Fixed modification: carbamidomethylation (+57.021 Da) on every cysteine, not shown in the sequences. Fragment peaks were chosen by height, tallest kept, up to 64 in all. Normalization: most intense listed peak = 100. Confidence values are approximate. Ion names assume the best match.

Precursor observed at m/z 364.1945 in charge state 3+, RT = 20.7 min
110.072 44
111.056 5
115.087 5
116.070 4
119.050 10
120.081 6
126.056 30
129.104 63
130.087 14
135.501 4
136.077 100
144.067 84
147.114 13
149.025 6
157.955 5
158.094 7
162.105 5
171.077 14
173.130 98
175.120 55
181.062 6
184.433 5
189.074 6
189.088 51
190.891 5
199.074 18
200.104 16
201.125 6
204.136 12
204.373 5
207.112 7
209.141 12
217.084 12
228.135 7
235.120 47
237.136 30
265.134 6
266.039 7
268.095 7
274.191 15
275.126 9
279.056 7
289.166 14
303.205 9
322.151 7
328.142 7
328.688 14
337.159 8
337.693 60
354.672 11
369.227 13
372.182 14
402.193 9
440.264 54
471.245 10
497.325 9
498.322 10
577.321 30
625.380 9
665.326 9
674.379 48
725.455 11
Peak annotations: 147.114 -> y1, 204.136 -> y2, 303.205 -> y3, 440.264 -> y4, 577.321 -> y5, 289.166 -> y5^2+, 674.379 -> y6, 337.693 -> y6^2+, 217.084 -> b2, 129.104 -> y1-H2O, 130.087 -> y1-NH3, 199.074 -> b2-H2O, 189.088 -> a2, 372.182 -> internal PHH, 110.072 -> H immonium
First choice: N(+0.98)TSLPHHVGK
Confidence: 0.99
Modified residues: deamidation on N1
Theoretical neutral mass: 1089.5567 Da
Precursor error: +4.5 ppm
Cleavages seen: 7 of 9
Protein: Cadherin-5 (CDH5, P33151)
Organism: Homo sapiens
Residues the ladder does not order: N1-T2, S3-L4

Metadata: The origin of the sample is Homo sapiens. The sample was digested using trypsin. Fragmentation = HCD.